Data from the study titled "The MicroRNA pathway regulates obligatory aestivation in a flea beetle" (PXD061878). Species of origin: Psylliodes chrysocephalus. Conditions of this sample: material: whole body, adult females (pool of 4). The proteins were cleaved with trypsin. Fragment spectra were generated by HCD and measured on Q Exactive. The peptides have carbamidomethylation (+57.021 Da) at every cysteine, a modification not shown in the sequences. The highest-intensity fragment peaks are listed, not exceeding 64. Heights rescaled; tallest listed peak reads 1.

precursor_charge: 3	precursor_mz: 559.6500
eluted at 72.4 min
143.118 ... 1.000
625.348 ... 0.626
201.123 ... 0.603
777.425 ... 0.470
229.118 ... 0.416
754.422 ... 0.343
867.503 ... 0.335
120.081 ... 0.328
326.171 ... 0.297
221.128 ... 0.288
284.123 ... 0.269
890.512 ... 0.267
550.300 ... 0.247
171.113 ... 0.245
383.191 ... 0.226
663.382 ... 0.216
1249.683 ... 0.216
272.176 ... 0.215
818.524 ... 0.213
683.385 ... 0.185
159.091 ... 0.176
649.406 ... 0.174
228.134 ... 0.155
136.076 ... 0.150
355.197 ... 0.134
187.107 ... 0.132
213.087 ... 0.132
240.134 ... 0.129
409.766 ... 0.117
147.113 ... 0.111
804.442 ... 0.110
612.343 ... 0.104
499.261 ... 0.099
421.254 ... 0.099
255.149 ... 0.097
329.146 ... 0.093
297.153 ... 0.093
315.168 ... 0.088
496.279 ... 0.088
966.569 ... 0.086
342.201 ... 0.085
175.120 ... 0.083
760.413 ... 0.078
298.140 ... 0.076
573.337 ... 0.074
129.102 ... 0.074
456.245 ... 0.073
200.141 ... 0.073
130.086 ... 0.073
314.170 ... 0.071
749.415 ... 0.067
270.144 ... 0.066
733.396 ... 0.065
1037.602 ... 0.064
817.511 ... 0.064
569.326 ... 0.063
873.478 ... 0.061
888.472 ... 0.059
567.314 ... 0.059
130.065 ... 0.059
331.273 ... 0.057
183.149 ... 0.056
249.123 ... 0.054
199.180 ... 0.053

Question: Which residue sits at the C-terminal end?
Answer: Lysine (K).

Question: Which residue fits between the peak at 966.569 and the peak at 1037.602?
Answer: The interval measures 71.033 and matches alanine (A), residue mass 71.037.

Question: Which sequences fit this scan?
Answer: GIGSIPDAVLAALTNHK
P(correct): 0.99
Lower-ranked matches: none

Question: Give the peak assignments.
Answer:
143.118  a2
625.348  y12(2+)
754.422  y7
867.503  y8
326.171  int. IPD
284.123  int. PDA
171.113  b2
383.191  int. PDAV
1249.683  y12
683.385  y6
228.134  b3
355.197  int. GSIP
147.113  y1
612.343  y5
499.261  y4
297.153  b4-H2O
315.168  b4
496.279  int. PDAVL
966.569  y9
342.201  y6(2+)
129.102  y1-H2O
200.141  a3
130.086  y1-NH3
1037.602  y10
567.314  int. PDAVLA

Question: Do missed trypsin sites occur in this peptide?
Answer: It has none.

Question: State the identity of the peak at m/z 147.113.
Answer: The peak at m/z 147.113 is y1: the last residue (K), charge 1+.

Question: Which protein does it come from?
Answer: Acetyl-CoA hydrolase (PSYICH_LOCUS1176, A0A9P0CIF1), residues 254 to 270.

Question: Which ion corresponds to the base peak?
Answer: That peak, m/z 143.118, is a2: the first 2 residues (GI), charge 1+, minus CO.